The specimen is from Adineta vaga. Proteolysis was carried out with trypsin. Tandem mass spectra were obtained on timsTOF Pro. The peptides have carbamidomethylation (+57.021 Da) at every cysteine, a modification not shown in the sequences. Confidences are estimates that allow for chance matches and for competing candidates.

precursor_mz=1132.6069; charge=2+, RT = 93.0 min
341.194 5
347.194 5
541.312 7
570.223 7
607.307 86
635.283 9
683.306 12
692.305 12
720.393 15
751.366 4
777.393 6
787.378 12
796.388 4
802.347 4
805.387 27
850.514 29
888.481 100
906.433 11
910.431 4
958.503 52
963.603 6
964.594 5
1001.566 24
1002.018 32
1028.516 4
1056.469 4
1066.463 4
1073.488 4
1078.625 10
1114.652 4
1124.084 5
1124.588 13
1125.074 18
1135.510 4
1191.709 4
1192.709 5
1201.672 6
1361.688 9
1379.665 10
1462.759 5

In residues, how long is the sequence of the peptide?
Its length is 19 residues.

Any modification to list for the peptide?
No, nothing to report.

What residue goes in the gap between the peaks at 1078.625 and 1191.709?
The spacing comes out at 113.084. That corresponds to leucine or isoleucine (L/I), residue mass 113.084.

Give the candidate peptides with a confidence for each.
YYNELLNYIDIPVLSIHGK
Chance of being right: 0.99

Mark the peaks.
y(3) (341.194) | y(5) (541.312) | y(8) (850.514) | y(9) (963.603) | y(10) (1078.625) | y(11) (1191.709) | b(4) (570.223) | b(5) (683.306) | b(6) (796.388) | b(7) (910.431) | b(8) (1073.488) | b(8)-NH3 (1056.469) | prec-NH3(2+) (1124.084) | prec-NH3(2+)+i (1124.588) | y(11)+i (1192.709)

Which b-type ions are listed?
b4, b5, b6, b7 and b8.